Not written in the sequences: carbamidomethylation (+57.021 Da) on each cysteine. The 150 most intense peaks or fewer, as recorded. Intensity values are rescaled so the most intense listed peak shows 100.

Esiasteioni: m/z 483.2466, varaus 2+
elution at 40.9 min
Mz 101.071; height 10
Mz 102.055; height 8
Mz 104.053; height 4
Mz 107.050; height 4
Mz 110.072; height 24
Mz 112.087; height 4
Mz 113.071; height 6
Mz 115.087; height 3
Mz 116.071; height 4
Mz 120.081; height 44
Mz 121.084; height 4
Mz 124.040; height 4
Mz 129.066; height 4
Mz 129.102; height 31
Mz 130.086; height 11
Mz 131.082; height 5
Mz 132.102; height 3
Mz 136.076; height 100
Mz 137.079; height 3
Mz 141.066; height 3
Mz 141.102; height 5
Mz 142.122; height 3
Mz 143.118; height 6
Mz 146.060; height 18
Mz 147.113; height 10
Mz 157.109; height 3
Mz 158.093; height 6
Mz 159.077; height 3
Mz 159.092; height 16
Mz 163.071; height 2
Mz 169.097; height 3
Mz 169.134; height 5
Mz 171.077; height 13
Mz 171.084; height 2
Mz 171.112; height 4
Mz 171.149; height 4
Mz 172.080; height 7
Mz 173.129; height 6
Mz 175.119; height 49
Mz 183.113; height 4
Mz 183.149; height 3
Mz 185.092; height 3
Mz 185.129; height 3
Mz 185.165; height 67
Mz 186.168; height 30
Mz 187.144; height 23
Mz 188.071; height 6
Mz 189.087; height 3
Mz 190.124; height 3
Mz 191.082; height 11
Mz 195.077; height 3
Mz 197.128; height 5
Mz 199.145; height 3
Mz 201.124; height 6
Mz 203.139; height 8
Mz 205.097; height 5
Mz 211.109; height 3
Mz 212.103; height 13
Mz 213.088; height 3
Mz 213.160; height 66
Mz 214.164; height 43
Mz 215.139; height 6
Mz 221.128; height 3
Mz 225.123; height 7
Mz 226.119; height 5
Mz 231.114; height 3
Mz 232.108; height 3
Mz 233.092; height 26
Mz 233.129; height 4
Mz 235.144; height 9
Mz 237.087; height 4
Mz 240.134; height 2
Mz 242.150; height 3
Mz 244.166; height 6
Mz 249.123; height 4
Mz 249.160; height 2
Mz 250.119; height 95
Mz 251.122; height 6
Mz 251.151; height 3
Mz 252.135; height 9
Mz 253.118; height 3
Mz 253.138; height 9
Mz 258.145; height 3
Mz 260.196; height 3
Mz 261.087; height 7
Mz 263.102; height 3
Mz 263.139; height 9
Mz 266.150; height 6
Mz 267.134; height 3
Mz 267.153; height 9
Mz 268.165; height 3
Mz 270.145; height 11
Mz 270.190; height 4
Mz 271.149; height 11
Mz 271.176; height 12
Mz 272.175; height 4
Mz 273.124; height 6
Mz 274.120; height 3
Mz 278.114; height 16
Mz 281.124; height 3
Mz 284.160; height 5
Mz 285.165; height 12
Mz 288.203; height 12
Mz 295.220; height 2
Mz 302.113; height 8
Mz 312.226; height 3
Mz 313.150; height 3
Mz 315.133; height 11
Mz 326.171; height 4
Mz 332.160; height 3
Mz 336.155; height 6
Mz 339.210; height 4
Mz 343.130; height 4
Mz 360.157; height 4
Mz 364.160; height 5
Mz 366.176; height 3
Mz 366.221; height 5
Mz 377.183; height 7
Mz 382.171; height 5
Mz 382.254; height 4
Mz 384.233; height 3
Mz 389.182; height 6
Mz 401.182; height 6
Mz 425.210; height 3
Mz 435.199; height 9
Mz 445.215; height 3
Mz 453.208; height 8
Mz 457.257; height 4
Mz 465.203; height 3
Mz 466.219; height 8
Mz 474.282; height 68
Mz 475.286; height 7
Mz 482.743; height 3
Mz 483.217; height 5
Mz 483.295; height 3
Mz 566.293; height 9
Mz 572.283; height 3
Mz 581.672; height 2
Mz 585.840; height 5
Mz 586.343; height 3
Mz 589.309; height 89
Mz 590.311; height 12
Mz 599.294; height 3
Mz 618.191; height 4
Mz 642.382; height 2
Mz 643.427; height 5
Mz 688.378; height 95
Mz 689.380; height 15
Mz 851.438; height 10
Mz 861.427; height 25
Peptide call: NYVDWIR
Reliability: 99%
Mods: none; Chemical formula: C45H64N12O12; Calculated mass: 964.4767 Da; Explained intensity: 42%; Cleavages seen: 6 of 6
Fragment matches: R-NH3 immonium 112.087; Y immonium 136.076; Y immonium M+1 137.079; y1-H2O 157.109; y1-NH3 158.093; W immonium 159.092; y1 175.119; internal YV-CO 235.144; a2 250.119; a2 M+1 251.122; b2-NH3 261.087; internal YV 263.139; y2-H2O 270.190; y2-NH3 271.176; internal DW-CO 274.120; b2 278.114; y2 288.203; internal DW 302.113; b3-NH3 360.157; b3 377.183; internal VDW 401.182; y3-NH3 457.257; y3 474.282; y3 M+1 475.286; y4-NH3 572.283; y4 589.309; y4 M+1 590.311; y5 688.378; y5 M+1 689.380; y6 851.438

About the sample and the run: Protein digestion was performed with trypsin. The instrument used was Q Exactive HF-X.